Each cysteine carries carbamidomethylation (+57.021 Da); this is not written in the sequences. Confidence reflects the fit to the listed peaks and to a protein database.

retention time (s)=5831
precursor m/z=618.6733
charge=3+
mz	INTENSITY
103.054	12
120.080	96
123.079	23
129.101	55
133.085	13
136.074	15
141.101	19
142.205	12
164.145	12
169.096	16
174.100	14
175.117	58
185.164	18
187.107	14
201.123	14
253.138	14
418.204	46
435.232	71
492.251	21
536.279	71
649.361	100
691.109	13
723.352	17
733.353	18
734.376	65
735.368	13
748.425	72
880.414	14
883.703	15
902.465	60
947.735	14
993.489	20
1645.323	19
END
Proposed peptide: IKDFFGGDLLVLTPYR, probability 0.90
Modified residues: none
Theoretical neutral mass: 1853.0087 Da
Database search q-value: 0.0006
Protein match: Alanine racemase N-terminal domain-containing protein (SCO3903, Q9X8T9)
Location: 65-80
Organism: Streptomyces coelicolor
Neutral mass: 1852.998 Da
Stretches of unproven order: I1-D8, P14-Y15
What each peak is: 120.080 imm. F | 136.074 imm. Y | 175.117 y1 | 418.204 y3-NH3 | 435.232 y3 | 536.279 y4 | 649.361 y5 | 748.425 y6 | 880.414 b8 | 993.489 b9

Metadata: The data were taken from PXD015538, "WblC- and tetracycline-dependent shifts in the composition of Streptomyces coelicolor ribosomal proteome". The sample was prepared from Streptomyces coelicolor A3(2). Enzyme: trypsin. Instrument used: Q Exactive. Fragmentation used: HCD.